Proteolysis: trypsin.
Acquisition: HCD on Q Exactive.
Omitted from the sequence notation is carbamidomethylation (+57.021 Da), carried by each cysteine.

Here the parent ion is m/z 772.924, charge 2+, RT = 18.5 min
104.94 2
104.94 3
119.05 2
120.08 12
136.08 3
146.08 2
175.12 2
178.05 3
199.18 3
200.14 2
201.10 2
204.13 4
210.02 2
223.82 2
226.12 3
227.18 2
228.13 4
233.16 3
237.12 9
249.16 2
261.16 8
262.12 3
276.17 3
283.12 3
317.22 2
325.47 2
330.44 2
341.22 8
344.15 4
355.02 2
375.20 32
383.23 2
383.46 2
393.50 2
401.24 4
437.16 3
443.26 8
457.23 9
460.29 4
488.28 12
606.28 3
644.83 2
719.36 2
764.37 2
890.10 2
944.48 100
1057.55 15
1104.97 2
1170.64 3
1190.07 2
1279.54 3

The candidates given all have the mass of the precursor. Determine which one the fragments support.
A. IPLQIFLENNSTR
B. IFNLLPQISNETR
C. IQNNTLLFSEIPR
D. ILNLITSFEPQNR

Best fit: B
A count of matched b and y ions gives 2 for A, 10 for B, 1 for C and 3 for D.

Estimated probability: 99%
Fragment matches: 120.08 F immonium | 175.12 y1 | 199.18 int LL-CO | 200.14 int NL-CO | 226.12 int PQ | 227.18 int LL | 228.13 int NL | 233.16 a2 | 261.16 b2 | 262.12 int FN | 276.17 y2 | 341.22 int NLL | 375.20 b3 | 460.29 a4 | 488.28 b4 | 606.28 y5 | 719.36 y6 | 944.48 y8 | 1057.55 y9 | 1170.64 y10